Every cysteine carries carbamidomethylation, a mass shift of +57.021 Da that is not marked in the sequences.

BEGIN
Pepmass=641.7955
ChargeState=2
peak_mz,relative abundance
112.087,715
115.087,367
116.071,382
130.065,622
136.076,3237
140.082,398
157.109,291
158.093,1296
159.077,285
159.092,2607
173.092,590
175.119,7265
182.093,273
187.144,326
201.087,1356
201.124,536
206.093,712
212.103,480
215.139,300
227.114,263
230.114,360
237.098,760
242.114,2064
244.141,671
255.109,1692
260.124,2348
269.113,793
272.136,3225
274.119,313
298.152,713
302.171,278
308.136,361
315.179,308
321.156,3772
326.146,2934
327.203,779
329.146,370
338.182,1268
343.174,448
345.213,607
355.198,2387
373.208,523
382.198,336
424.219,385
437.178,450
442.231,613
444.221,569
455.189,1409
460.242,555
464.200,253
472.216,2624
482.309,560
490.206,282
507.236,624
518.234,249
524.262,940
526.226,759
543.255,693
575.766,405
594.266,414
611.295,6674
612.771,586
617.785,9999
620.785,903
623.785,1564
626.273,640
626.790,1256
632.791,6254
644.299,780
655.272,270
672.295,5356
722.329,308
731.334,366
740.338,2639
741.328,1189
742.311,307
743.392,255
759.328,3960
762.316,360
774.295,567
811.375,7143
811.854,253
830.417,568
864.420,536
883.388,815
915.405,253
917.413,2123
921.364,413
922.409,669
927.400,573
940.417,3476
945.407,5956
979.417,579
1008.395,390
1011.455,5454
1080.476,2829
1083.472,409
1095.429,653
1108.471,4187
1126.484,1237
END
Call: (fo)-SRAEAESWYR (prob. 0.65) / S(fo)RAEAESWYR (prob. 0.25)
Same sequence; the site is what is uncertain.
Interpreted peaks, assuming the first: {"y1": 175.119, "y2": 338.182, "y3": 524.262, "y4": 611.295, "y5": 740.338, "y6": 811.375, "y7": 940.417, "y8": 1011.455, "b2": 272.136, "b3": 343.174, "b4": 472.216, "b5": 543.255, "b6": 672.295, "b7": 759.328, "b8": 945.407, "b9": 1108.471, "y1-H2O": 157.109, "y1-NH3": 158.093, "y2-NH3": 321.156, "y3-NH3": 507.236, "y4-NH3": 594.266, "y5-H2O": 722.329, "y7-H2O": 922.409, "y9-NH3 2+": 575.766, "b2-NH3": 255.109, "b3-NH3": 326.146, "b4-NH3": 455.189, "b5-NH3": 526.226, "b6-NH3": 655.272, "b8-H2O": 927.400, "b8-H2O 2+": 464.200, "a2": 244.141, "a3": 315.179, "a4": 444.221, "a6": 644.299, "a7": 731.334, "a8": 917.413, "a9": 1080.476, "prec-H2O 2+": 632.791, "int. AE-CO": 173.092, "int. AE": 201.087, "int. SW": 274.119, "imm(R-NH3)": 112.087, "imm(Y)": 136.076, "imm(W)": 159.092}

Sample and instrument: Sample from Homo sapiens. The sample: material: laser-microdissected glomeruli from FFPE kidney allograft biopsy. Protease for the digest: trypsin. MS instrument: Orbitrap Fusion Lumos.